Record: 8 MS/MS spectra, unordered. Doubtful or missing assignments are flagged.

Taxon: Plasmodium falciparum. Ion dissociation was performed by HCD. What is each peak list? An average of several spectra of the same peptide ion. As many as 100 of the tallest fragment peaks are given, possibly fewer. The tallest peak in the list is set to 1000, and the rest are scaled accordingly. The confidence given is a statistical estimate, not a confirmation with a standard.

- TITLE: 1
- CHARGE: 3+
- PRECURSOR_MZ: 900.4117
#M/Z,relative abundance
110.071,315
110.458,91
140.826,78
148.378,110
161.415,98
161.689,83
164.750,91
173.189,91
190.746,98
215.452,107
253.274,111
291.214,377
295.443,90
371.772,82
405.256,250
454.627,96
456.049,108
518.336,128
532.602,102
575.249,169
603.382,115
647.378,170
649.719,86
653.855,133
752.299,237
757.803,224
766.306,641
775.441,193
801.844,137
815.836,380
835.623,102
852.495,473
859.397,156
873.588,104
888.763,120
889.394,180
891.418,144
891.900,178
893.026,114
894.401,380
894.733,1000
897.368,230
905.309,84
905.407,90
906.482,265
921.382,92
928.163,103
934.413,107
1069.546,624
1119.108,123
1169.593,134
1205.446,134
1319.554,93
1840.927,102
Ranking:
* [+144.1021]-DNSNSSNSNNSEHVYMQELNK[+144.1021]: 90%
Formula: C103[13C]6H171N33[15N]2O43S | Share of listed intensity explained: 53% | Residues whose order the peaks leave open: D1-N4, S5-H13
Fragment annotation:
- parent-NH3+++, 894.733
- b13++, 766.306
- y7, 1069.546
- b14++, 815.836
- parent-H2O+++, 894.401
- y1, 291.214
- imm(H), 110.071
- y6, 906.482
- y2, 405.256
- b15++, 897.368
- b13-NH3++, 757.803
- y5, 775.441
- y4, 647.378
- b4, 575.249
- y3, 518.336

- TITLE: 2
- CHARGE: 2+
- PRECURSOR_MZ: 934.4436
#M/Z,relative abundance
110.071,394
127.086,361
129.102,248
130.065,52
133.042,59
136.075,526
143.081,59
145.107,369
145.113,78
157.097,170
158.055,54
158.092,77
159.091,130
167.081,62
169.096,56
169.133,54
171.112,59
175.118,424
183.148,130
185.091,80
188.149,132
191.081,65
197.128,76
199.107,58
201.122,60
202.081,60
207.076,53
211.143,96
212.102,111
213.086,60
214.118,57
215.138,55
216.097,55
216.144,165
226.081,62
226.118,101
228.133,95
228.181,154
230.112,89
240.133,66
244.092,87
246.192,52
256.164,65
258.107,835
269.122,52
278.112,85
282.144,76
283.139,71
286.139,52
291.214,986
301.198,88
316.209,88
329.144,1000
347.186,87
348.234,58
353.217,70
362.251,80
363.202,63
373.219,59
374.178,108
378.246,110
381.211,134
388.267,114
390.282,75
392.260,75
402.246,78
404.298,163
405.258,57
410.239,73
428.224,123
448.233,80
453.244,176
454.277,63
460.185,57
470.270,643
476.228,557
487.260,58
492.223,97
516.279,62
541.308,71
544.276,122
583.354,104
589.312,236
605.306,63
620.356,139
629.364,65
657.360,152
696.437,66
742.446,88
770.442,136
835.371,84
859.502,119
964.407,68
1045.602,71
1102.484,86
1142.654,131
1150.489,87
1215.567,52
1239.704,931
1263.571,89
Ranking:
* [+144.1021]-AMEIIW[+15.9949]EATMNNER: 70%
* [+144.1021]-AM[+15.9949]EIIWEATMNNER: 15%
* [+144.1021]-AMEIIWEATM[+15.9949]NNER: 5%
Too few site-determining ions to place the modification firmly.
Fragment annotation for the first candidate:
- b3, 476.228
- y1, 175.118
- whole tag, 145.107
- b4, 589.312
- b1, 216.144
- a1, 188.149
- imm(W), 159.091
- b2, 347.186
- y7, 835.371
- a3, 448.233
- y1-NH3, 158.092
- y8, 964.407

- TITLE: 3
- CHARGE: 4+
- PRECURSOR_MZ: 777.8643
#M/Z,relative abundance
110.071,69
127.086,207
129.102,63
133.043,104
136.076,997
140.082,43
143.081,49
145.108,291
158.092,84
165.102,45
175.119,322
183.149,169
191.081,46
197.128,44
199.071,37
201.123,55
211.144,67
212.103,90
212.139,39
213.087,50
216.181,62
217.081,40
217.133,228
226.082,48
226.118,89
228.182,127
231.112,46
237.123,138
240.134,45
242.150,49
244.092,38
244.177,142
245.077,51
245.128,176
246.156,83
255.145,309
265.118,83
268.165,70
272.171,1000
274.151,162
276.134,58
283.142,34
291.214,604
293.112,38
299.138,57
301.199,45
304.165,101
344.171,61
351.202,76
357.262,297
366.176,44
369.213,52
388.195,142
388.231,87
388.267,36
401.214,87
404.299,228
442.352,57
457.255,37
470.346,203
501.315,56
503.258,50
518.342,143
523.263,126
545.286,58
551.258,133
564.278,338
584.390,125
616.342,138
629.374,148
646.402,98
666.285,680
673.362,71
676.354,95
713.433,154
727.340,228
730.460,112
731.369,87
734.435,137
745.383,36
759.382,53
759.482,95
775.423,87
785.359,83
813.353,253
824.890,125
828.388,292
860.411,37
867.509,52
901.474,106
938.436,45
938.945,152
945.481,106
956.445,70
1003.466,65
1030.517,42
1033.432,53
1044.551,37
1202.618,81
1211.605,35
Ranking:
* [+144.1021]-ENYDFYGLDK[+144.1021]DLDEFQTYYEPR: 99%
Formula: C137[13C]6H198N30[15N]2O46 | Share of listed intensity explained: 52% | Residues whose order the peaks leave open: Y6-G7, L8-D11, L12-D13
Fragment annotation:
- y2, 272.171
- imm(Y), 136.076
- b4, 666.285
- y4, 564.278
- y1, 175.119
- y2-NH3, 255.145
- y6, 828.388
- whole tag, 145.108
- b5, 813.353
- y5, 727.340
- b1, 274.151
- b13++, 938.945
- b2, 388.195
- TY-CO internal, 237.123
- LDK[+144.1021]D internal, 616.342
- b3, 551.258
- a3, 523.263
- b11++, 824.890
- y3, 401.214
- DK[+144.1021] internal, 388.231
- y1-NH3, 158.092
- a1, 246.156
- a5, 785.359
- TY internal, 265.118
- y7, 956.445
- b14++, 1003.466
- FQ internal, 276.134
- LDK[+144.1021] internal, 501.315
- b7, 1033.432
- DE internal, 245.077
- DK[+144.1021]D internal, 503.258
- y7-H2O, 938.436
- DE-CO internal, 217.081
- YE internal, 293.112

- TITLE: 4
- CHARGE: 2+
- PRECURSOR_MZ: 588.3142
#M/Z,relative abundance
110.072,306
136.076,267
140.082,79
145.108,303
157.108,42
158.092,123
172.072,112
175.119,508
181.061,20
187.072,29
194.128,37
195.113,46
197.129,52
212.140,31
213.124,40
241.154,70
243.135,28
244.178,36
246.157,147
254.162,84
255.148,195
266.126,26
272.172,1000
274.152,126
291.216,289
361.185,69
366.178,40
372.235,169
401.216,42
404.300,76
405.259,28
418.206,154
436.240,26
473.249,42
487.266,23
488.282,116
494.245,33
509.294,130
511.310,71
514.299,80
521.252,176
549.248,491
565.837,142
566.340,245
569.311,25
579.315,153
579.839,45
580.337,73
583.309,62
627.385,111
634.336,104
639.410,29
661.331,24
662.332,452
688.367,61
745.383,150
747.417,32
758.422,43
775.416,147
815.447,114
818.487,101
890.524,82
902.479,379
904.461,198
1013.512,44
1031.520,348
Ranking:
* [+144.1021]-ESGMLIEPR: 99%
Formula: C47[13C]3H86N13[15N]O16S | Share of listed intensity explained: 60% | Residues whose order the peaks leave open: none
Fragment annotation:
- y2, 272.172
- y1, 175.119
- b4, 549.248
- b5, 662.332
- y8, 902.479
- whole tag, 145.108
- b7, 904.461
- y2-NH3, 255.148
- a4, 521.252
- b3, 418.206
- parent-H2O++, 579.315
- a1, 246.157
- b6, 775.416
- b1, 274.152
- y1-NH3, 158.092
- y7, 815.447
- y5, 627.385
- a5, 634.336
- y2-H2O, 254.162
- y4, 514.299
- b2, 361.185
- y6, 758.422
- y3, 401.216
- y1-H2O, 157.108
- a6, 747.417
- IE internal, 243.135
- MLIE internal, 487.266

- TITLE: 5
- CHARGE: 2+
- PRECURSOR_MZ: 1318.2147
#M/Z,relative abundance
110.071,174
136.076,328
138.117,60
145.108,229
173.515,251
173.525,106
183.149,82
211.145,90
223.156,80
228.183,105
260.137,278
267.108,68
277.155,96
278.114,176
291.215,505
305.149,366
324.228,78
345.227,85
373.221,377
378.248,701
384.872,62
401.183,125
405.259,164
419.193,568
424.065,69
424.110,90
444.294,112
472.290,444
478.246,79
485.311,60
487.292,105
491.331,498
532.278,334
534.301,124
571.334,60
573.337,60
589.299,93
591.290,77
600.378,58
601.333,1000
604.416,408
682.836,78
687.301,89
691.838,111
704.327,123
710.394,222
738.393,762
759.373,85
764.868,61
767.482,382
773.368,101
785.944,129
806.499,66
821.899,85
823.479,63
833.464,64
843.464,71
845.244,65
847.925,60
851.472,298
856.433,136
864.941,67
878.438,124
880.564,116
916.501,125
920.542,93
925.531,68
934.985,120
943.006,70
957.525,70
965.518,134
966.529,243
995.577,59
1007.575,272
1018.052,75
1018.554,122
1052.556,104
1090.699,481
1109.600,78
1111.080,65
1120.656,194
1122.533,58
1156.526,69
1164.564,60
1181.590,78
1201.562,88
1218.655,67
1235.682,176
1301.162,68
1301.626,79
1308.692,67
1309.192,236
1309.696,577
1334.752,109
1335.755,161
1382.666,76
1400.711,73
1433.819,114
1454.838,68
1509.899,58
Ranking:
* [+144.1021]-DIVEHINTDNSYPLLYLLSK[+144.1021]: 99%
Formula: C115[13C]6H191N27[15N]2O36 | Share of listed intensity explained: 59% | Protein: Aspartyl aminopeptidase (M18AAP, Q8I2J3) | Residues whose order the peaks leave open: T8-D9, N10-S11
Fragment annotation:
- b4, 601.333
- b5, 738.393
- y2, 378.248
- parent-NH3++, 1309.696
- y1, 291.215
- y3, 491.331
- y8, 1090.699
- b3, 472.290
- y4, 604.416
- y5, 767.482
- b2, 373.221
- imm(Y), 136.076
- b6, 851.472
- b1, 260.137
- whole tag, 145.108
- a5, 710.394
- imm(H), 110.071
- b7, 965.518
- b14++, 878.438
- y16++ 13C, 1018.554
- b15++, 934.985
- y6, 880.564
- a3, 444.294
- b11++, 691.838
- YPLL internal, 487.292
- b12++, 773.368
- LY internal, 277.155
- PL internal, 211.145
- a2, 345.227
- b13++, 821.899
- PL-CO internal, 183.149
- b9, 1181.590
- b11-H2O++, 682.836
- PLL internal, 324.228
- b11, 1382.666
- y16++, 1018.052
- y11, 1454.838
- EH internal, 267.108
- b6-H2O, 833.464
- a6, 823.479
- b9-NH3, 1164.564
- a4, 573.337
- PLLYL internal, 600.378

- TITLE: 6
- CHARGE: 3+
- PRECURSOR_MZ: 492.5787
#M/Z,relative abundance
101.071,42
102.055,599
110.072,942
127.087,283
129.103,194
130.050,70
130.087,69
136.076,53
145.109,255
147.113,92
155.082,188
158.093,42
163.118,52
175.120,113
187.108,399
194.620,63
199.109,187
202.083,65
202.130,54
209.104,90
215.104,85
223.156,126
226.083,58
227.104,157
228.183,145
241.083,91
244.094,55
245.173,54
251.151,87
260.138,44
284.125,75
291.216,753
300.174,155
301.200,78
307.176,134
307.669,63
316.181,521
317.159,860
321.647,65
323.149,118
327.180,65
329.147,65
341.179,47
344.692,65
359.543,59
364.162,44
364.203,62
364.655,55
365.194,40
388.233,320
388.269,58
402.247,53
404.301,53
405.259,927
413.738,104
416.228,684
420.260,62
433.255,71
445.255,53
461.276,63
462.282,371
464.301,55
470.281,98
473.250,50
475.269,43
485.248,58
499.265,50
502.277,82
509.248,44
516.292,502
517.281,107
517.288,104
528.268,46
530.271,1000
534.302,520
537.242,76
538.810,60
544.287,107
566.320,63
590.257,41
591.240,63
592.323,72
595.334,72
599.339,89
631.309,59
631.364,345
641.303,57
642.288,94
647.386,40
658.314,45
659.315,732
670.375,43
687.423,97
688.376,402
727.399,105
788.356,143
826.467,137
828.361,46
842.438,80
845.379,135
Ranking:
* [+144.1021]-GDVNEEGPENK[+144.1021]: 99%
Formula: C55[13C]6H98N16[15N]2O24 | Share of listed intensity explained: 64% | Residues whose order the peaks leave open: none
Fragment annotation:
- b4, 530.271
- y2, 405.259
- b2, 317.159
- y1, 291.216
- b5, 659.315
- b3, 416.228
- imm(E), 102.055
- y4++, 316.181
- y3, 534.302
- y3-H2O, 516.292
- y5, 688.376
- DV-CO internal, 187.108
- a3, 388.233
- GP-CO internal, 127.087
- whole tag, 145.109
- GP internal, 155.082
- PE-CO internal, 199.109
- PE internal, 227.104
- b6, 788.356
- b7, 845.379
- y4-H2O++, 307.176
- y3-NH3, 517.281
- y3-H2O 13C, 517.288
- b5-NH3, 642.288
- DV internal, 215.104
- a4, 502.277
- EGP internal, 284.125
- DVN internal, 329.147
- y5++, 344.692
- y4-NH3++, 307.669
- y2-NH3++, 194.620
- NE-H2O internal, 226.083
- b5-H2O, 641.303
- NE internal, 244.094
- b1, 202.130

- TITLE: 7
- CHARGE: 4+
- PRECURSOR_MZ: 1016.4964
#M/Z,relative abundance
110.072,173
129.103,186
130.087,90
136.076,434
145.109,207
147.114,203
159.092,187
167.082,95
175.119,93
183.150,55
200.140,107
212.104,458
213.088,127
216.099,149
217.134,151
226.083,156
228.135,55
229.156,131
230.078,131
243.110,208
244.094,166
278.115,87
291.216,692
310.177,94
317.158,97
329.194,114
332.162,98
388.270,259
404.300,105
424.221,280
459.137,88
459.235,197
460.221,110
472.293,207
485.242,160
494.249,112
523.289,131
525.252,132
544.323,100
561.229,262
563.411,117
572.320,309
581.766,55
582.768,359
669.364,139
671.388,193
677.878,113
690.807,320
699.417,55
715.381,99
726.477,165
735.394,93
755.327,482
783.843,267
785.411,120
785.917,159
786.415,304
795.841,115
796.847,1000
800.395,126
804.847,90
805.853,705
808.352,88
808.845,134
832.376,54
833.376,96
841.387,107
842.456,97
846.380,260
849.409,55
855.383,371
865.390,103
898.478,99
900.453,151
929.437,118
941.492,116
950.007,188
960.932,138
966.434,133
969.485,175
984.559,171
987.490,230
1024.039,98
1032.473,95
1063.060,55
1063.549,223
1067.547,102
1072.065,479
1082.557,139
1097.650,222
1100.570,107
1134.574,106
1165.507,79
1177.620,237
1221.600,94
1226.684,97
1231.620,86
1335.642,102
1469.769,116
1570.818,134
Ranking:
* [+144.1021]-GDEDTK[+144.1021]DDSEETVPNPFSQLTDQELEEYK[+144.1021]K[+144.1021]: 99%
Formula: C163[13C]12H272N40[15N]4O66 | Share of listed intensity explained: 56% | Residues whose order the peaks leave open: G1-D2, E3-D4, K6-D7, S9-E10, P14-N15, P16-F17, S18-Q19
Fragment annotation:
- b12-H2O++, 796.847
- b12++, 805.853
- y1, 291.216
- b11++, 755.327
- y15++, 1072.065
- PN internal, 212.104
- imm(Y), 136.076
- b13++, 855.383
- b8++, 582.768
- b10++, 690.807
- b4, 561.229
- b13-H2O++, 846.380
- y17++, 1177.620
- y15-NH3++, 1063.549
- y6, 1097.650
- whole tag, 145.109
- b6-NH3++, 459.235
- y13++, 950.007
- y5, 984.559
- DQ internal, 244.094
- y3, 726.477
- y10++, 785.917
- SQ internal, 216.099
- y8-NH3++, 669.364
- b15++, 960.932
- y10, 1570.818
- b7++, 525.252
- y17+++, 785.411
- y2, 563.411
- y9, 1469.769
- y13-NH3++, 941.492
- y8++, 677.878
- PFSQ internal, 460.221
- y25+++, 1134.574
- PFS internal, 332.162
- y11++, 842.456
- b2, 317.158
- y7, 1226.684
- b7-NH3, 1032.473
- y9++, 735.394
- y15-H2O++, 1063.060

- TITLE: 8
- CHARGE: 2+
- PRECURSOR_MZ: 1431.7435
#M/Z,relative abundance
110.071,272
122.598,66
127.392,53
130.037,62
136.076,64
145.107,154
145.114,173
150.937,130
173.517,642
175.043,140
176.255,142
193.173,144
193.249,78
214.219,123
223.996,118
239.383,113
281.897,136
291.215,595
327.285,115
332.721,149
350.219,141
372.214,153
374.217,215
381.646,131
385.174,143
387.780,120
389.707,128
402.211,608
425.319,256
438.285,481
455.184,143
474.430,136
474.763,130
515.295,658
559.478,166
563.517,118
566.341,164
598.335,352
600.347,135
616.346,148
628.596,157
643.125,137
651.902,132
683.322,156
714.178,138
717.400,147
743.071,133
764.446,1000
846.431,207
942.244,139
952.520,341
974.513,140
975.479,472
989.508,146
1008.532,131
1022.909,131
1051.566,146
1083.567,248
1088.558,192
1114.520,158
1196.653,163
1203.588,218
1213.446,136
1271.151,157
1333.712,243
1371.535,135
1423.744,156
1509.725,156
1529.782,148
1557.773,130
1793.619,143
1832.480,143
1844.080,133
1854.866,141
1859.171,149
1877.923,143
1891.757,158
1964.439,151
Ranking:
* [+144.1021]-AGELTTEEIDNIVHIMSTPTQFK[+144.1021]: 99%
Formula: C120[13C]6H204N30[15N]2O41S | Share of listed intensity explained: 47% | Residues whose order the peaks leave open: A1-E3, N11-V13, S17-T18, P19-T20
Fragment annotation:
- y5, 764.446
- b4, 515.295
- b3, 402.211
- y1, 291.215
- y2, 438.285
- b8, 975.479
- b5-H2O, 598.335
- y7, 952.520
- imm(H), 110.071
- y8, 1083.567
- y10, 1333.712
- b10, 1203.588
- a3, 374.217
- b7, 846.431
- b9, 1088.558
- y3, 566.341
- y9, 1196.653
- whole tag, 145.107
- b5, 616.346
- b13, 1529.782
- b6, 717.400
- IVH internal, 350.219